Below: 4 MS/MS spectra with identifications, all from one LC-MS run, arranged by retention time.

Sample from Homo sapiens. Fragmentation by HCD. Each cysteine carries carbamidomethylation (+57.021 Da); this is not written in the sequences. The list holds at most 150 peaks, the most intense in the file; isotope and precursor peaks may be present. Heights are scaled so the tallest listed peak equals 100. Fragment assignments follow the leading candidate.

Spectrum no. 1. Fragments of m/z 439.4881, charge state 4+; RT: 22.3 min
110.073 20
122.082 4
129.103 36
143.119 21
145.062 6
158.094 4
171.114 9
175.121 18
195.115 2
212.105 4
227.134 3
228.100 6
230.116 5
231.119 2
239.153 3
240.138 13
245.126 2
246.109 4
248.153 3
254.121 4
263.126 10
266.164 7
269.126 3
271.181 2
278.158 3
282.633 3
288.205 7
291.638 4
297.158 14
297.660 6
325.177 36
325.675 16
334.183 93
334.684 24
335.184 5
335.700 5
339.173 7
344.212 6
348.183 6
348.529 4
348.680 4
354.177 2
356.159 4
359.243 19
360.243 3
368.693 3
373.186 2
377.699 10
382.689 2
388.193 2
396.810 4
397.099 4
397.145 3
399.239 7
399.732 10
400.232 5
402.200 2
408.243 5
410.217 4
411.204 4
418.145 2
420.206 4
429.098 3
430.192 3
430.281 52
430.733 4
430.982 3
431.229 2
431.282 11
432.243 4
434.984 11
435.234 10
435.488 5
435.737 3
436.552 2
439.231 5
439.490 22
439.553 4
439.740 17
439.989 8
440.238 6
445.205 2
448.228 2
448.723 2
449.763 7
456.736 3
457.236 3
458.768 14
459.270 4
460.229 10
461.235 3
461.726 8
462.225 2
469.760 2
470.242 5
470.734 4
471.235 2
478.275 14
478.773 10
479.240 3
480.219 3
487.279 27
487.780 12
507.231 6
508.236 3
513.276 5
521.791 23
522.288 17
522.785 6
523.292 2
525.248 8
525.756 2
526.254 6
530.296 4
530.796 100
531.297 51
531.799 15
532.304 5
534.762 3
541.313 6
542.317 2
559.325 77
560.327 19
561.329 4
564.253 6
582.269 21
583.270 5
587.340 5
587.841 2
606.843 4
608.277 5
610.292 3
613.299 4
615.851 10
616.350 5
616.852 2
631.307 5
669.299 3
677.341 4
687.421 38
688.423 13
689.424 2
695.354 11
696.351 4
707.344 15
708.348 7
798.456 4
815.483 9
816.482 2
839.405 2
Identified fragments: 175.121 -> y1 +R, 288.205 -> y2 +L, 359.243 -> y3 +A, 430.281 -> y4 +A, 559.325 -> y5 +E, 687.421 -> y6 +K, 344.212 -> y6^2, 815.483 -> y7 +Q, 408.243 -> y7^2, 458.768 -> y8^2 +T, 487.279 -> y9^2 +G, 530.796 -> y10^2 +S, 587.340 -> y11^2 +L, 615.851 -> y12^2 +G, 266.164 -> b2 +HK, 410.217 -> b4 +SG, 525.248 -> b5 +D, 263.126 -> b5^2, 582.269 -> b6 +G, 291.638 -> b6^2, 695.354 -> b7 +L, 348.183 -> b7^2, 839.405 -> b9 +SG, 420.206 -> b9^2, 470.734 -> b10^2 +T, 534.762 -> b11^2 +Q, 158.094 -> y1-NH3, 271.181 -> y2-NH3, 541.313 -> y5-H2O, 335.700 -> y6-NH3^2, 798.456 -> y7-NH3, 399.239 -> y7-H2O^2, 399.732 -> y7-NH3^2, 449.763 -> y8-H2O^2, 478.275 -> y9-H2O^2, 521.791 -> y10-H2O^2, 606.843 -> y12-H2O^2, 248.153 -> b2-H2O, 507.231 -> b5-H2O, 254.121 -> b5-H2O^2, 564.253 -> b6-H2O, 282.633 -> b6-H2O^2, 677.341 -> b7-H2O, 339.173 -> b7-H2O^2, 382.689 -> b8-H2O^2, 411.204 -> b9-H2O^2, 461.726 -> b10-H2O^2, 434.984 -> precursor-H2O^4, 435.234 -> precursor-NH3^4, 439.490 -> precursor^4, 143.119 -> internal GL-CO, 145.062 -> internal SG, 171.114 -> internal GL, 212.105 -> internal TQ-H2O, 228.100 -> internal SGT-H2O, 230.116 -> internal TQ, 246.109 -> internal SGT, 110.073 -> immonium H, 231.119 -> internal TQ 13C, 360.243 -> y3 13C, 400.232 -> y7-NH3^2 13C, 435.488 -> precursor-NH3^4 13C, 435.737 -> precursor-NH3^4 13C2, 439.740 -> precursor^4 13C, 439.989 -> precursor^4 13C2, 440.238 -> precursor^4 13C3, 459.270 -> y8^2 13C, 462.225 -> b10-H2O^2 13C, 471.235 -> b10^2 13C, 478.773 -> y9-H2O^2 13C, 487.780 -> y9^2 13C, 508.236 -> b5-H2O 13C, 522.288 -> y10-H2O^2 13C, 522.785 -> y10-H2O^2 13C2, 523.292 -> y10-H2O^2 13C3, 526.254 -> b5 13C, 531.297 -> y10^2 13C, 531.799 -> y10^2 13C2, 532.304 -> y10^2 13C3, 542.317 -> y5-H2O 13C, 560.327 -> y5 13C, 561.329 -> y5 13C2, 583.270 -> b6 13C, 587.841 -> y11^2 13C, 616.350 -> y12^2 13C, 616.852 -> y12^2 13C2, 688.423 -> y6 13C, 689.424 -> y6 13C2, 696.351 -> b7 13C, 816.482 -> y7 13C
Proposed peptide: HKSGDGLSGTQKEAALR
Est. probability: 99%
Protein's organism: Homo sapiens; Measured neutral mass: 1753.923 Da

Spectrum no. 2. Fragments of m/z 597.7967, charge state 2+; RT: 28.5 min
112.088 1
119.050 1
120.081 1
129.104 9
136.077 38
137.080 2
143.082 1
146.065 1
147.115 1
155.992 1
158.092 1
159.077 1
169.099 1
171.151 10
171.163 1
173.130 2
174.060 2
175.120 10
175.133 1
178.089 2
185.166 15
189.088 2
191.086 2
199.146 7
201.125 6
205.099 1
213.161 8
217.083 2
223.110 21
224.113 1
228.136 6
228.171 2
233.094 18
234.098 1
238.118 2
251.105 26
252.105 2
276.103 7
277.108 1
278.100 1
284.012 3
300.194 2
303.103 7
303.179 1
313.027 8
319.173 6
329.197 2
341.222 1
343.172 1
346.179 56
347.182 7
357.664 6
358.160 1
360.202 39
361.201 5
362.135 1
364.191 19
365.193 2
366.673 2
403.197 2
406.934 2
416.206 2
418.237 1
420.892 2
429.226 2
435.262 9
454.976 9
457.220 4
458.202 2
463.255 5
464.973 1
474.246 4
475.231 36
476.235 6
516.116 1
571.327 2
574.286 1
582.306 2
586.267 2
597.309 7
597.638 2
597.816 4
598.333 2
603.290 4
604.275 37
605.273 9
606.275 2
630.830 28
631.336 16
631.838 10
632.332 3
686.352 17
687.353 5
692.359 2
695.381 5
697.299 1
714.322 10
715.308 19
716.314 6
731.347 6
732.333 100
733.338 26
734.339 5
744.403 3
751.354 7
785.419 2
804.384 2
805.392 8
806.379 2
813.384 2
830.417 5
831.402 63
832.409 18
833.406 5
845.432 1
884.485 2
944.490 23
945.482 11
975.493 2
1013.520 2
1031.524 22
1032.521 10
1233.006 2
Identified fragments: 175.120 -> y1 +R, 303.179 -> y2 +Q, 360.202 -> y3 +G, 475.231 -> y4 +N[Deamidated], 604.275 -> y5 +E, 732.333 -> y6 +Q, 366.673 -> y6^2, 831.402 -> y7 +V, 416.206 -> y7^2, 944.490 -> y8 +L, 1031.524 -> y9 +S, 251.105 -> b2 +YS, 364.191 -> b3 +L, 463.255 -> b4 +V, 158.092 -> y1-NH3, 343.172 -> y3-NH3, 457.220 -> y4-H2O, 458.202 -> y4-NH3, 586.267 -> y5-H2O, 714.322 -> y6-H2O, 715.308 -> y6-NH3, 357.664 -> y6-H2O^2, 358.160 -> y6-NH3^2, 1013.520 -> y9-H2O, 233.094 -> b2-H2O, 346.179 -> b3-H2O, 223.110 -> a2, 435.262 -> a4, 173.130 -> internal SL-CO, 185.166 -> internal LV-CO, 201.125 -> internal SL, 213.161 -> internal LV, 228.136 -> internal VQ, 300.194 -> internal SLV, 341.222 -> internal LVQ, 112.088 -> immonium R-NH3, 136.077 -> immonium Y, 137.080 -> immonium Y 13C, 224.113 -> a2 13C, 234.098 -> b2-H2O 13C, 347.182 -> b3-H2O 13C, 365.193 -> b3 13C, 476.235 -> y4 13C, 605.273 -> y5 13C, 606.275 -> y5 13C2, 716.314 -> y6-NH3 13C, 733.338 -> y6 13C, 734.339 -> y6 13C2, 832.409 -> y7 13C, 833.406 -> y7 13C2, 1032.521 -> y9 13C
Proposed peptide: YSLVQEN[Deamidated]GQR
Est. probability: 99%
Protein's organism: Homo sapiens; Measured neutral mass: 1193.579 Da

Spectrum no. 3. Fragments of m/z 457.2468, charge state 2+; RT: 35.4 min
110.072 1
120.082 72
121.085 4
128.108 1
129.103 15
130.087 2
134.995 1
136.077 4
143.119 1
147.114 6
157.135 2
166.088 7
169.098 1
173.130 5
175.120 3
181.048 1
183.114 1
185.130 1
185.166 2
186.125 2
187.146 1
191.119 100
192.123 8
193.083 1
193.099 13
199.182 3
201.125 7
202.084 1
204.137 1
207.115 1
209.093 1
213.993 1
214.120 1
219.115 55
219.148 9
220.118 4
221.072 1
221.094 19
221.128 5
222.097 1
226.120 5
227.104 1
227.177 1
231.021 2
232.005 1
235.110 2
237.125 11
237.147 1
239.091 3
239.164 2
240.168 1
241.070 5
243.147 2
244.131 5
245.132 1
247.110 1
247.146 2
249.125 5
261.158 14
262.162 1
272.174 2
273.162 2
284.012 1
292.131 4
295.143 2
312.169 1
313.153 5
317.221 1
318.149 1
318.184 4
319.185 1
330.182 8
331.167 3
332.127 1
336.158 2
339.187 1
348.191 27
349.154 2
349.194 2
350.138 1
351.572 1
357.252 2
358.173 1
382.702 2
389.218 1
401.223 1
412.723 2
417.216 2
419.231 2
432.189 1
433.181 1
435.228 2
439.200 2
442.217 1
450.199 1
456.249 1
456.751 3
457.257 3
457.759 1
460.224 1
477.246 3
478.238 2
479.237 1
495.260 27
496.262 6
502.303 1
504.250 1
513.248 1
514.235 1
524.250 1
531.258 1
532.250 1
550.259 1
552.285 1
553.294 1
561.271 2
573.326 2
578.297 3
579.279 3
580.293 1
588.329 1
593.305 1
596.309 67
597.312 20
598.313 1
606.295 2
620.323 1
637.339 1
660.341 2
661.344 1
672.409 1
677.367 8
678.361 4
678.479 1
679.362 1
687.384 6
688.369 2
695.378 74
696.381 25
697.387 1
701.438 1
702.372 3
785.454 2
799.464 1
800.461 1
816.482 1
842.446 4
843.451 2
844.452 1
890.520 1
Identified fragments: 147.114 -> y1 +K, 261.158 -> y2 +N, 348.191 -> y3 +S, 495.260 -> y4 +F, 596.309 -> y5 +T, 695.378 -> y6 +V, 842.446 -> y7 +F, 219.115 -> b2 +AF, 318.184 -> b3 +V, 419.231 -> b4 +T, 129.103 -> y1-H2O, 130.087 -> y1-NH3, 243.147 -> y2-H2O, 244.131 -> y2-NH3, 330.182 -> y3-H2O, 331.167 -> y3-NH3, 477.246 -> y4-H2O, 478.238 -> y4-NH3, 578.297 -> y5-H2O, 579.279 -> y5-NH3, 677.367 -> y6-H2O, 339.187 -> y6-H2O^2, 412.723 -> y7-H2O^2, 401.223 -> b4-H2O, 191.119 -> a2, 173.130 -> internal VT-CO, 183.114 -> internal VT-H2O, 201.125 -> internal VT, 202.084 -> internal SN, 207.115 -> internal FS-CO, 221.128 -> internal TF-CO, 235.110 -> internal FS, 247.146 -> internal FV, 249.125 -> internal TF, 318.149 -> internal TFS-H2O, 336.158 -> internal TFS, 349.154 -> internal FSN, 435.228 -> internal VTFS, 450.199 -> internal TFSN, 120.082 -> immonium F, 121.085 -> immonium F 13C, 192.123 -> a2 13C, 220.118 -> b2 13C, 245.132 -> y2-NH3 13C, 262.162 -> y2 13C, 319.185 -> b3 13C, 349.194 -> y3 13C, 479.237 -> y4-NH3 13C, 496.262 -> y4 13C, 597.312 -> y5 13C, 598.313 -> y5 13C2, 696.381 -> y6 13C, 697.387 -> y6 13C2, 843.451 -> y7 13C, 844.452 -> y7 13C2
Proposed peptide: AFVTFSNK
Est. probability: 99%
Protein's organism: Homo sapiens; Measured neutral mass: 912.479 Da

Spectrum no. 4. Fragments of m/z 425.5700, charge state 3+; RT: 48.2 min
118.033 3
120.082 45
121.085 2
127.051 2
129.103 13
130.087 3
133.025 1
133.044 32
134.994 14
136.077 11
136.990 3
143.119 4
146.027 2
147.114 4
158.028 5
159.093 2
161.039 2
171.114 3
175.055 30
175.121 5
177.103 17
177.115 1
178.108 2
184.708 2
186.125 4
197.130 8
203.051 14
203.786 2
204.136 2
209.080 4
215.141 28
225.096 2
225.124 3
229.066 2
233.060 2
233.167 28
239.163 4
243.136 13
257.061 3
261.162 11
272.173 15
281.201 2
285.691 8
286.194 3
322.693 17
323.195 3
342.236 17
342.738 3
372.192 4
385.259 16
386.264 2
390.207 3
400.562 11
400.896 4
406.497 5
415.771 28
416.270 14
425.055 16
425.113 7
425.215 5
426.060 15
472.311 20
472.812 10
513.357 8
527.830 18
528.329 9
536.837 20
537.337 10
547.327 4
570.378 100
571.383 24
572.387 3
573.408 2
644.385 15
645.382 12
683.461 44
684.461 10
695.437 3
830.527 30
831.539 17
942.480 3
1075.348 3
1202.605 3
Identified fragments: 175.121 -> y1 +R, 272.173 -> y2 +P, 385.259 -> y3 +L, 513.357 -> y4 +K, 570.378 -> y5 +G, 285.691 -> y5^2, 683.461 -> y6 +I, 342.236 -> y6^2, 830.527 -> y7 +F, 415.771 -> y7^2, 472.311 -> y8^2 +I, 536.837 -> y9^2 +E, 203.051 -> b1 +[Acetyl]-C, 527.830 -> y9-H2O^2, 175.055 -> a1, 143.119 -> internal IG-CO, 171.114 -> internal IG, 186.125 -> internal GK, 215.141 -> internal EI-CO, 225.124 -> internal EI-H2O, 233.167 -> internal IF-CO, 243.136 -> internal EI, 261.162 -> internal IF, 372.192 -> internal EIF-H2O, 390.207 -> internal EIF, 120.082 -> immonium F, 133.044 -> immonium C(cam), 121.085 -> immonium F 13C, 286.194 -> y5^2 13C, 342.738 -> y6^2 13C, 386.264 -> y3 13C, 416.270 -> y7^2 13C, 472.812 -> y8^2 13C, 528.329 -> y9-H2O^2 13C, 537.337 -> y9^2 13C, 571.383 -> y5 13C, 572.387 -> y5 13C2, 684.461 -> y6 13C
Proposed peptide: [Acetyl]-CEIFIGKLPR
Est. probability: 90%
Protein's organism: Homo sapiens; Measured neutral mass: 1273.688 Da